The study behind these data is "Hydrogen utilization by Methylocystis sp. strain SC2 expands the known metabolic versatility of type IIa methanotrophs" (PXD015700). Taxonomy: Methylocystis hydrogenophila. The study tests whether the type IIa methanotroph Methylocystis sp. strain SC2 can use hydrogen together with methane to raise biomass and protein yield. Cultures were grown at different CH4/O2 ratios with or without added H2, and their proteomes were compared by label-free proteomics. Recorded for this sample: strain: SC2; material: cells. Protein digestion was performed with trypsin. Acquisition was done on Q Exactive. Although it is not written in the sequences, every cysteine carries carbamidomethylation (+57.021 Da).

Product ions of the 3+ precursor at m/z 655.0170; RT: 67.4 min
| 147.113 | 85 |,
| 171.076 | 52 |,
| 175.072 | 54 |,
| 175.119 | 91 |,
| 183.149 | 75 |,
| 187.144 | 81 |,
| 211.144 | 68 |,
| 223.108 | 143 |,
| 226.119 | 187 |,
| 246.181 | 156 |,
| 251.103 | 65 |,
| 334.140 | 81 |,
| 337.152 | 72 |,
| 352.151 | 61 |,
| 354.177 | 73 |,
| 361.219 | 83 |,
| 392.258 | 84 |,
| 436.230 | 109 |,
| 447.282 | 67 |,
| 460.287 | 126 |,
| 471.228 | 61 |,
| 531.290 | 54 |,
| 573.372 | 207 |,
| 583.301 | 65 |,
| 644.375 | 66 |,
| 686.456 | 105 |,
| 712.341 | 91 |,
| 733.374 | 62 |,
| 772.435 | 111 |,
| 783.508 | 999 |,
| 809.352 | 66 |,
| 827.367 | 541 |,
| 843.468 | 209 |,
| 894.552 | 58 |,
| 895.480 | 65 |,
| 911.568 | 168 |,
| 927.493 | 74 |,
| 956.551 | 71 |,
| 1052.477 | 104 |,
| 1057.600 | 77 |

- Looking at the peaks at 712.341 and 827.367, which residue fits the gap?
  The spacing comes out at 115.026. That corresponds to aspartate (D), residue mass 115.027.

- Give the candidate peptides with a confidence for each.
  - VAGHAFEDPQQPLLVSVR, probability 99%

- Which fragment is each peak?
  y1 = 175.119, y3 = 361.219, y4 = 460.287, y5 = 573.372, y6 = 686.456, y7 = 783.508, y7(2+) = 392.258, y8 = 911.568, b5 = 436.230, b6 = 583.301, b7 = 712.341, b8 = 827.367, b10 = 1052.477, y8-H2O(2+) = 447.282, b8-H2O = 809.352, PL-CO internal = 183.149, PL internal = 211.144, PQ internal = 226.119, PQQ internal = 354.177

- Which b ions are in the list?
  b5, b6, b7, b8 and b10.

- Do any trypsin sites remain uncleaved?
  No, none.